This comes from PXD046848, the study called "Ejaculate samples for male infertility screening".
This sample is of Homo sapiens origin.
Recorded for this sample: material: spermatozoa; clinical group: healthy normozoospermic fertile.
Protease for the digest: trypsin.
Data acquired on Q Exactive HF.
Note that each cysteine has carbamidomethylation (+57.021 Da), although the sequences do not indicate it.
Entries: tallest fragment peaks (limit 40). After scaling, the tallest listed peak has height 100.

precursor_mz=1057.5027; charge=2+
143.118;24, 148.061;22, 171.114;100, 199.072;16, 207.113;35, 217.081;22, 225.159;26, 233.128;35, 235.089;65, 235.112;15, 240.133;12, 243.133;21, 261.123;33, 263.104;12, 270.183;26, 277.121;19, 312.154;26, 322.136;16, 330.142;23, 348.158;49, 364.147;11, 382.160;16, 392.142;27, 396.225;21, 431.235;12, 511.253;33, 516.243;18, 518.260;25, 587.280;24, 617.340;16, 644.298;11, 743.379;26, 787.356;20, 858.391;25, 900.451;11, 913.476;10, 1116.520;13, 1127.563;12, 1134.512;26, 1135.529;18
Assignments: 148.061 (y1+ +E); 235.089 (y2+ +S); 382.160 (y3+ +F); 171.114 (b2+ +VA); 270.183 (b3+ +V); 617.340 (b6+ +PYS); 913.476 (b10+); 1127.563 (b12+ +VD); 217.081 (y2-H2O+); 364.147 (y3-H2O+); 143.118 (a2+); 240.133 (int PAA); 330.142 (int PYS-H2O); 348.158 (int PYS); 396.225 (int PAAGV); 511.253 (int PAAGVD); 516.243 (int PYSPA); 587.280 (int PYSPAA)
Likeliest peptide: VAVPYSPAAGVDFELESFSE
Certainty: highly likely
Theoretical neutral mass: 2112.9892 Da
Matched intensity: 52%
Bond coverage: 8 of 19
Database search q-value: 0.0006
Protein: Carboxypeptidase E (CPE, P16870)
Organism: Homo sapiens
Peptide ends: one end was not made by the enzyme